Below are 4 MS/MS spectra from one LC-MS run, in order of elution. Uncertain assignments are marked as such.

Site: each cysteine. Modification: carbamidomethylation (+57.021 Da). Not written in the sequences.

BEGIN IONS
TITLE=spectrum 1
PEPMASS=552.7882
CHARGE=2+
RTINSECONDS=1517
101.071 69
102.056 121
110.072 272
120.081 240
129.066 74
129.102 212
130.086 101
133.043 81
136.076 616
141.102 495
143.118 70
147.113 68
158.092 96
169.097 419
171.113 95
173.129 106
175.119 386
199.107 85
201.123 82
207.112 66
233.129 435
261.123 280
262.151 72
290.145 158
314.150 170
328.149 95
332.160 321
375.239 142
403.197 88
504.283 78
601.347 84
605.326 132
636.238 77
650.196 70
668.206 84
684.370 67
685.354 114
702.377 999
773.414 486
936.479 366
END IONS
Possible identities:
1. APYAPTELSR (almost certain)
Elemental formula: C49H77N13O16; Order taken from the database: A1-P2
Peaks accounted for: 702.377: y6+; 136.076: imm. Y; 141.102: a2+; 773.414: y7+; 233.129: int. PY-CO; 169.097: b2+; 175.119: y1+; 936.479: y8+; 332.160: b3+; 261.123: int. PY; 314.150: b3-H2O+; 375.239: y3+; 605.326: y5+; 102.056: imm. E; 685.354: y6-NH3+; 173.129: int. LS-CO; 158.092: y1-NH3+; 171.113: int. PT-CO; 328.149: int. PTE; 403.197: b4+; 199.107: int. PT; 201.123: int. LS; 504.283: y4+; 262.151: y2+; 684.370: y6-H2O+

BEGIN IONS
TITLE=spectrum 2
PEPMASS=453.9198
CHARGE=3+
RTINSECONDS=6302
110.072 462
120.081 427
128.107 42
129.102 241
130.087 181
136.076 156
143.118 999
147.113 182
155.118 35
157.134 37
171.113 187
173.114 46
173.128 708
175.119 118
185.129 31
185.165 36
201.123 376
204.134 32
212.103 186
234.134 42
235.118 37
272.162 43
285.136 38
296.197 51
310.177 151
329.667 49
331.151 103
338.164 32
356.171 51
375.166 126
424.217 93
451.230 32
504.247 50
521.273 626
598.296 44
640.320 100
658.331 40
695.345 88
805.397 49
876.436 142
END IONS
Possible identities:
1. GLLSLAFHPNYK (almost certain)
Elemental formula: C65H98N16O16; Order taken from the database: G1-L2, L3-L5
Peaks accounted for: 143.118: a2+; 173.128: int. LS-CO; 521.273: y4+; 110.072: imm. H; 120.081: imm. F; 201.123: int. LS; 129.102: y1-H2O+; 171.113: b2+; 212.103: int. PN; 147.113: y1+; 130.087: y1-NH3+; 136.076: imm. Y; 310.177: y2+; 876.436: y7+; 375.166: int. PNY; 424.217: y3+; 356.171: int. AFH; 504.247: y4-NH3+; 805.397: y6+; 329.667: y5++; 272.162: int. SLA; 658.331: y5+; 285.136: int. FH; 157.134: int. LA-CO; 235.118: int. HP; 185.129: int. LA

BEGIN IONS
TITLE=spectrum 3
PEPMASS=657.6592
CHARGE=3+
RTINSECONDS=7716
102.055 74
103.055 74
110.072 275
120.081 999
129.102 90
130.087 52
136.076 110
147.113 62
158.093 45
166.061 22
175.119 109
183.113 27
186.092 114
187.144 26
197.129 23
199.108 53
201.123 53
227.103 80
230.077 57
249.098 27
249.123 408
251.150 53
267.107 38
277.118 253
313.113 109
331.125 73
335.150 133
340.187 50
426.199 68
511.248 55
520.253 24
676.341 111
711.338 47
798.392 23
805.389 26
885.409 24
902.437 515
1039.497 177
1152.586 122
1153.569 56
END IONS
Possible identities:
1. FEVNN(deam)TILHPEIVECR (about even)
2. FEVN(deam)NTILHPEIVECR (about even)
Peaks accounted for, taking the likeliest candidate: 120.081: imm. F; 902.437: y7+; 249.123: a2+; 110.072: imm. H; 277.118: b2+; 1039.497: y8+; 335.150: y2+; 1152.586: y9+; 676.341: y5+; 175.119: y1+; 313.113: int. NN(deam)T-H2O; 227.103: int. PE; 102.055: imm. E; 331.125: int. NN(deam)T; 230.077: int. NN(deam); 511.248: y8-H2O++; 251.150: int. LH; 199.108: int. PE-CO; 340.187: int. PEI; 158.093: y1-NH3+; 805.389: y6+; 520.253: y8++; 885.409: y7-NH3+; 798.392: y13++

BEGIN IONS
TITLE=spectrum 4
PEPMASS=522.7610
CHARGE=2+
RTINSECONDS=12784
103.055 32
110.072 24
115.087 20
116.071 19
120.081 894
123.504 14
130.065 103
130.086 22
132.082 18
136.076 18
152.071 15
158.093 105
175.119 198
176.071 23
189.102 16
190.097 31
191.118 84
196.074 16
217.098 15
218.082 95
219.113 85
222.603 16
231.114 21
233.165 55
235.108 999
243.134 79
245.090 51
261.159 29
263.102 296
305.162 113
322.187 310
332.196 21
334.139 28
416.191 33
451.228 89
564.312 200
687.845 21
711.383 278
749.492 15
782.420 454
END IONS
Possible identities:
1. N(deam)FAFLEFR (almost certain)
Elemental formula: C51H69N11O13; Order taken from the database: N1-F2
Peaks accounted for: 235.108: a2+; 120.081: imm. F; 782.420: y6+; 322.187: y2+; 263.102: b2+; 711.383: y5+; 564.312: y4+; 175.119: y1+; 305.162: y2-NH3+; 158.093: y1-NH3+; 451.228: y3+; 219.113: int. FA; 191.118: int. FA-CO; 243.134: int. LE; 233.165: int. FL-CO; 245.090: b2-H2O+; 261.159: int. FL; 334.139: b3+; 332.196: int. AFL

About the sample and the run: Sample organism: Homo sapiens. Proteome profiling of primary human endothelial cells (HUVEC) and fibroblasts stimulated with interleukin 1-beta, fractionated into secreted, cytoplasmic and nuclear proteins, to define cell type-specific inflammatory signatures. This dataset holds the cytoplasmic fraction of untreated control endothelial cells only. Proteins were subjected to digestion with trypsin. Precursor fragmentation: HCD.